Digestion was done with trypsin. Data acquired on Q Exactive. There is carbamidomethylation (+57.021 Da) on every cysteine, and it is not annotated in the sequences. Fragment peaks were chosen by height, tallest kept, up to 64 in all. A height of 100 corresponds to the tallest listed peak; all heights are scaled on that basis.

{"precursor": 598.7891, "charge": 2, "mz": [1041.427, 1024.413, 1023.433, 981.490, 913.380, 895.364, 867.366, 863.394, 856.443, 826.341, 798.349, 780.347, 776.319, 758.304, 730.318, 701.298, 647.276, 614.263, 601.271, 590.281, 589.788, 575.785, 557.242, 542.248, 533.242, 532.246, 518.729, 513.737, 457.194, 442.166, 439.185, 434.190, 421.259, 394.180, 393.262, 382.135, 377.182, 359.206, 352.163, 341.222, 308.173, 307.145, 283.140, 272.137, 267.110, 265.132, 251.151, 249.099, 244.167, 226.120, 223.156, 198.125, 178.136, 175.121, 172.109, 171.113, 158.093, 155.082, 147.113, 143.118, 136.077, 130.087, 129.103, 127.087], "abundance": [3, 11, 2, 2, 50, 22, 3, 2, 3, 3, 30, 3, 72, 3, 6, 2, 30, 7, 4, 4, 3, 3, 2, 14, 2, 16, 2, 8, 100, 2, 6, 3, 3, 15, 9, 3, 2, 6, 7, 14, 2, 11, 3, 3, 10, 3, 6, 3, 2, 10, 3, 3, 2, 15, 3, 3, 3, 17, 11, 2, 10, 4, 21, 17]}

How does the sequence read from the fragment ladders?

Charge 2+ and m/z 598.7891 put the neutral mass of the precursor at 1195.564 Da.

y series, read from the C-terminus, beginning at water plus a proton (19.018):
y1 175.121: +156.103 = R
y? 532.246: +357.125 = a gap, not read here
y? 647.276: +115.030 = D
y? 776.319: +129.043 = E
y? 913.380: +137.061 = H
Subtracting the last y ion from MH+: 283.19 = a gap, not read here

b ladder as read from the N-terminus, with a proton (1.007) as the base:
b2 171.113: +170.106 = a gap consistent with A + V, or G + L/I
b4 421.259: +250.146 = a gap consistent with H + L/I
b? 780.347: +359.088 = a gap, not read here
MH+ minus water minus the last b ion: 398.21 = a gap, not read here

b 171.113 plus y 913.380 differs from the neutral mass plus two protons by 113.09 = L/I
b 780.347 plus y 532.246 differs from the neutral mass plus two protons by 115.01 = maybe D
b 780.347 plus y 175.121 differs from the neutral mass plus two protons by 242.11 = a gap consistent with E + L/I, or N + Q

These steps get as far as [170.106]LHED[115.01][242.11]R, leaving the gaps open. Mass does not tell L from I, so L stands for either.

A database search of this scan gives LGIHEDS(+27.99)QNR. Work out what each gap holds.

170.106: LG, 170.106 by calculation
115.01: S(+27.99), 115.027 by calculation
242.11: QN, 242.102 by calculation
Its calculated mass is 1195.558 Da, and the precursor gives 1195.564.

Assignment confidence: highly likely, 90%
Assigned peaks: y1 at 175.121, y4 at 532.246, y5 at 647.276, y6 at 776.319, y7 at 913.380, y7++ at 457.194, y8++ at 513.737, y9++ at 542.248, b2 at 171.113, b4 at 421.259, b7 at 780.347, y1-NH3 at 158.093, y2-NH3 at 272.137, y6-H2O at 758.304, y7-H2O at 895.364, y9-H2O++ at 533.242, a2 at 143.118, a4 at 393.262, prec-H2O++ at 589.788, prec-NH3++ at 590.281, internal IH-CO at 223.156, internal HE-H2O at 249.099, internal IH at 251.151, internal HE at 267.110, internal GIH at 308.173, internal HED at 382.135